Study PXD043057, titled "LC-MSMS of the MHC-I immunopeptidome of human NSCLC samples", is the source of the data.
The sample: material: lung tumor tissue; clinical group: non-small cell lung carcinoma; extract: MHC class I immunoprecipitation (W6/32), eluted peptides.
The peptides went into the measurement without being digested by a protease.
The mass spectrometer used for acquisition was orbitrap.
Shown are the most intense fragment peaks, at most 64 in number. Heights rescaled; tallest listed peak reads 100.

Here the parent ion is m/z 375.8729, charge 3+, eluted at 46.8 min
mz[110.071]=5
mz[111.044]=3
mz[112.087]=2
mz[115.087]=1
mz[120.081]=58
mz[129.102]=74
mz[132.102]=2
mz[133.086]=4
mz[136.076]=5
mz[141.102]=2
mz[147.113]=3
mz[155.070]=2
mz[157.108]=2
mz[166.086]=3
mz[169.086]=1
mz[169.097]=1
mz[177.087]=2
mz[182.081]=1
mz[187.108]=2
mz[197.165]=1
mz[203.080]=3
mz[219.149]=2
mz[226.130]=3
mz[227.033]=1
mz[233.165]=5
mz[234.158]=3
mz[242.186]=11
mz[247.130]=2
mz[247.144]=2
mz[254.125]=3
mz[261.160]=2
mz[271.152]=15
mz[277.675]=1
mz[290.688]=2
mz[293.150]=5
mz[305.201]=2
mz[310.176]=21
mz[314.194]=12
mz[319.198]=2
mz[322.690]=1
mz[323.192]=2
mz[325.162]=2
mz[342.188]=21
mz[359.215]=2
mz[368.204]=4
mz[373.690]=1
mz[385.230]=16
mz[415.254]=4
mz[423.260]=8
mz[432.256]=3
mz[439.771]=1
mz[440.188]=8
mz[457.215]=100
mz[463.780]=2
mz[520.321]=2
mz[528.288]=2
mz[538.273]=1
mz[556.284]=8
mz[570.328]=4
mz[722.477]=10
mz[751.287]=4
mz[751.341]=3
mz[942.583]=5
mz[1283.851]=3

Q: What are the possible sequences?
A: RNADVFLKY
Chance of being right: 99%

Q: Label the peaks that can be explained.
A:
m/z 112.09: Imm-R-NH3
m/z 120.08: Imm-F
m/z 136.08: Imm-Y
m/z 182.08: y1
m/z 219.15: int. VF-CO
m/z 233.17: int. FL-CO
m/z 242.19: int. LK
m/z 247.14: int. VF
m/z 254.13: b2-NH3
m/z 261.16: int. FL
m/z 271.15: b2
m/z 293.15: y2-NH3
m/z 310.18: y2
m/z 314.19: a3
m/z 325.16: b3-NH3
m/z 342.19: b3
m/z 423.26: y3
m/z 440.19: b4-NH3
m/z 457.22: b4
m/z 528.29: a5
m/z 538.27: b5-H2O
m/z 556.28: b5
m/z 570.33: y4